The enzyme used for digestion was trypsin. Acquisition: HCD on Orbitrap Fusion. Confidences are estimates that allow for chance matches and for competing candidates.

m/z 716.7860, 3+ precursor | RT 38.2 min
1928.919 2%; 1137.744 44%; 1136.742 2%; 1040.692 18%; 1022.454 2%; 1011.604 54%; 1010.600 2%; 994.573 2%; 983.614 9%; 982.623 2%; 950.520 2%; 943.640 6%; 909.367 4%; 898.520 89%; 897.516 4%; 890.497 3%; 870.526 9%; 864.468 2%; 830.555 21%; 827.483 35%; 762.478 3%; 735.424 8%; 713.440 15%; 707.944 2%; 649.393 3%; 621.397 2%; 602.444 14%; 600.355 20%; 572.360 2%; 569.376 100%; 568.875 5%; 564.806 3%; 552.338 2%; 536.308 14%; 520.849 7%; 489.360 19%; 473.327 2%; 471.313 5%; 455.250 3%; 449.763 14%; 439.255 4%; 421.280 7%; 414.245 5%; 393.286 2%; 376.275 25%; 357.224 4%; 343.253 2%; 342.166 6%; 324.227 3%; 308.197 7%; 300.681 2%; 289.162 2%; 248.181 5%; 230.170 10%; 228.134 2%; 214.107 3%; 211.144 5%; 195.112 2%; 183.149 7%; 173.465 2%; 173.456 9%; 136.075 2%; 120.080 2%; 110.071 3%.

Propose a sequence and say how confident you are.
(+229.16)-LQELNAIPPILDLLK(+229.16)
Probability correct: 99%
Next best: none in contention

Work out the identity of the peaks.
376.28 y1
489.36 y2
602.44 y3
830.56 y5
943.64 y6
1040.69 y7
520.85 y7++
1137.74 y8
569.38 y8++
343.25 b1
471.31 b2
600.36 b3
713.44 b4
827.48 b5
898.52 b6
1011.60 b7
994.57 b7-NH3
572.36 a3
870.53 a6
983.61 a7
183.15 IP-CO internal
195.11 PP internal
211.14 IP internal
228.13 LN internal
308.20 IPP internal
324.23 PIL internal
421.28 IPPI internal
439.26 PILD internal
536.31 PPILD internal
552.34 PILDL internal
649.39 PPILDL internal
230.17 cleaved tag